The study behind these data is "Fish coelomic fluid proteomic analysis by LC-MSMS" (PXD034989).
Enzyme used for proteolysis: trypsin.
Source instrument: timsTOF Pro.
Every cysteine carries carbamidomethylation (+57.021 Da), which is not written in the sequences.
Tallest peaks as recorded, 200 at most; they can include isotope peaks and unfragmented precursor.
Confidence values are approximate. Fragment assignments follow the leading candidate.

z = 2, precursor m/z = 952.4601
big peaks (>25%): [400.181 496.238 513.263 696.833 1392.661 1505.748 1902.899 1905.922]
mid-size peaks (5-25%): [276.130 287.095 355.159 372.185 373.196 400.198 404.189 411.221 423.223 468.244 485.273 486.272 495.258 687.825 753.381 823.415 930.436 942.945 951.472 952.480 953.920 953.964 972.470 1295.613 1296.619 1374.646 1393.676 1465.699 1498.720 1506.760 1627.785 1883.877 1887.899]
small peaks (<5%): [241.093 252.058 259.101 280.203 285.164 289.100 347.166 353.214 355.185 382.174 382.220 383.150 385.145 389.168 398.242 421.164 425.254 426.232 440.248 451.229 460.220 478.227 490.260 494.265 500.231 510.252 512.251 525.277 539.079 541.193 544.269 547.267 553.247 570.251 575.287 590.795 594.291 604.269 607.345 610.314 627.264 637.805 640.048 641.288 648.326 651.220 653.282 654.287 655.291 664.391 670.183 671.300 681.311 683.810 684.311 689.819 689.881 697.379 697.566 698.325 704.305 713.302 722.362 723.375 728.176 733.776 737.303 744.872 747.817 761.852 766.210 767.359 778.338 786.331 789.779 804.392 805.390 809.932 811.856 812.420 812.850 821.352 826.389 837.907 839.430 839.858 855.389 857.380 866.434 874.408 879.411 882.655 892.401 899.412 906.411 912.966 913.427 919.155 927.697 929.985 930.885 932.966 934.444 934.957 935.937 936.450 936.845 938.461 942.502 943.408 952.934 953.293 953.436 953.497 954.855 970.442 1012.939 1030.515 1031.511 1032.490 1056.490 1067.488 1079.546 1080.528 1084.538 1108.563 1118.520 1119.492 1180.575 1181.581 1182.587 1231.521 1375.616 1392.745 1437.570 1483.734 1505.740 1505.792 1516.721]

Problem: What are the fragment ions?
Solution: b13-H2O (1392.66) | b5 (513.26) | b4 (400.18) | b5-NH3 (496.24) | b13-H2O isotope (1393.68) | y12-NH3 (1374.65) | a5 (485.27) | a4 (372.19) | y12-NH3^2 (687.83) | y3 (423.22) | b5-H2O (495.26) | y7 (823.42) | b11 (1182.59) | y10 (1180.58) | y7-H2O (805.39) | y5 (607.35) | y8-NH3 (934.44) | internal LPNT (426.23) | b4-H2O (382.17) | y6 (722.36) | y10^2 (590.80) | b6 (610.31) | y9 (1079.55) | b4-NH3 (383.15) | y10 isotope (1181.58) | y4 (494.27)

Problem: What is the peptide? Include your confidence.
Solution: NGEVLPNTQQTDLAFEK
P(correct): 0.90
Likely co-fragmented peptide: FQQPDSGLVYITCM[Oxidation]VK (2+), giving b3 (404.19) | y4 (553.25) | y7 (930.44) | b9 (972.47) | y13 (1498.72)